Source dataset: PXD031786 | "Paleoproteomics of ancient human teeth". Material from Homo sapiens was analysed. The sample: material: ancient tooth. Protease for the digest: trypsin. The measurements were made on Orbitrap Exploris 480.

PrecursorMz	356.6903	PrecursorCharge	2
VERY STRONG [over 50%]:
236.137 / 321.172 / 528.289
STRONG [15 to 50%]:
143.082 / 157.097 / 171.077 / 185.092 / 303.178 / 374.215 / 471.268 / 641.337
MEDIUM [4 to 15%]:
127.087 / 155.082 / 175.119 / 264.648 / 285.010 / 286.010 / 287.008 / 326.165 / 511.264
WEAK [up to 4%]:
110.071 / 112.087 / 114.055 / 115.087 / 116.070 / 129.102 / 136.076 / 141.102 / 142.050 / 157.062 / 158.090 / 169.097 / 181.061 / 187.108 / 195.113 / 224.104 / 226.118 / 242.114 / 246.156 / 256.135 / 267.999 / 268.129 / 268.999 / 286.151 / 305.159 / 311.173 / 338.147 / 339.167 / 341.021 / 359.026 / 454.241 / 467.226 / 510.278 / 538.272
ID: PSGPAGAR, confident
Modifications: none | Precursor error: -0.5 ppm | Explained intensity: 62% | Bond coverage: 6 of 7 | From protein: Collagen alpha-1(II) chain (COL2A1, P02458) | Observed mass: 711.366 Da | Order not fixed by the main ion series: P1-S2
Fragment annotation: 175.119 -> y1, 246.156 -> y2, 303.178 -> y3, 374.215 -> y4, 471.268 -> y5, 236.137 -> y5²⁺, 528.289 -> y6, 264.648 -> y6²⁺, 185.092 -> b2, 242.114 -> b3, 339.167 -> b4, 467.226 -> b6, 158.090 -> y1-NH3, 286.151 -> y3-NH3, 454.241 -> y5-NH3, 511.264 -> y6-NH3, 256.135 -> y6-NH3²⁺, 224.104 -> b3-H2O, 157.097 -> a2, 311.173 -> a4, 127.087 -> int GP-CO, 141.102 -> int PA-CO, 155.082 -> int GP, 169.097 -> int PA, 226.118 -> int GPA, 112.087 -> immonium R-NH3